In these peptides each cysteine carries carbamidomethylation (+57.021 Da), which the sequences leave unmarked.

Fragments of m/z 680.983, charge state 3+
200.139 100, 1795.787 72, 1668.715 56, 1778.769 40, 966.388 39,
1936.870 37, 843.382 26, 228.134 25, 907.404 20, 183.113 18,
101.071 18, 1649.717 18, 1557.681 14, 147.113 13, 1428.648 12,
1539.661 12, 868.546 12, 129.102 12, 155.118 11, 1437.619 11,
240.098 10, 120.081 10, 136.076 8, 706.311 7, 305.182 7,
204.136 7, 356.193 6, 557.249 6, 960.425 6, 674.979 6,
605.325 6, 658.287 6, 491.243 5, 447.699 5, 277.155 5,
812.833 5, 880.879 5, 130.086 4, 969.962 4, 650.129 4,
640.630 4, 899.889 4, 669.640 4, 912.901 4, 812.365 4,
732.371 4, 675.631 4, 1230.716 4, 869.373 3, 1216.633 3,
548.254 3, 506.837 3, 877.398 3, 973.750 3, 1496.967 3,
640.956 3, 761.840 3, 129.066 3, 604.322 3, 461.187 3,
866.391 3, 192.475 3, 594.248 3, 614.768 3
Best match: NLQQEISDLTEQLGETGK plus a calcium ion in place of two protons (+37.947 Da), site not determined (0.45); alternatively NLQQEISDLTEQIGETGK, carrying a calcium ion in place of two protons (+37.947 Da) at an undetermined site (0.45)
The sequence fits with Ile and with Leu.
Fragment annotation for the first candidate:
200.139 100 [a2], 1795.787 72 [y16-H2O], 1668.715 56 [y15-NH3], 1778.769 40 [n/a], 966.388 39 [n/a],
1936.870 37 [n/a], 843.382 26 [y15 2+], 228.134 25 [b2], 907.404 20 [y16 2+], 183.113 18 [n/a],
101.071 18 [immonium Q], 1649.717 18 [n/a], 1557.681 14 [y14], 147.113 13 [y1], 1428.648 12 [y13],
1539.661 12 [y14-H2O], 868.546 12 [n/a], 129.102 12 [y1-H2O], 155.118 11 [n/a], 1437.619 11 [b12],
240.098 10 [n/a], 120.081 10 [n/a], 136.076 8 [n/a], 706.311 7 [y13-NH3 2+], 305.182 7 [y3],
204.136 7 [y2], 356.193 6 [b3], 557.249 6 [y10 2+], 960.425 6 [n/a], 674.979 6 [parent-H2O 3+],
605.325 6 [n/a], 658.287 6 [y12 2+], 491.243 5 [y5], 447.699 5 [n/a], 277.155 5 [n/a],
812.833 5 [n/a], 880.879 5 [n/a], 130.086 4 [y1-NH3], 969.962 4 [n/a], 650.129 4 [n/a],
640.630 4 [n/a], 899.889 4 [n/a], 669.640 4 [n/a], 912.901 4 [n/a], 812.365 4 [n/a],
732.371 4 [n/a], 675.631 4 [n/a], 1230.716 4 [n/a], 869.373 3 [n/a], 1216.633 3 [n/a],
548.254 3 [y10-H2O 2+], 506.837 3 [n/a], 877.398 3 [n/a], 973.750 3 [n/a], 1496.967 3 [n/a],
640.956 3 [n/a], 761.840 3 [n/a], 129.066 3 [n/a], 604.322 3 [y6], 461.187 3 [n/a],
866.391 3 [n/a], 192.475 3 [n/a], 594.248 3 [n/a], 614.768 3 [y11 2+]

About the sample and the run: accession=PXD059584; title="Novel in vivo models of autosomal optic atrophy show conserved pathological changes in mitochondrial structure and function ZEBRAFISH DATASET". Sample origin: Danio rerio. Recorded for this sample: material: larval heads. The proteins underwent trypsin digestion. Recorded on Q Exactive. The peak lists were processed by MaxQuant, which moves fragments of known charge to their 1+ m/z.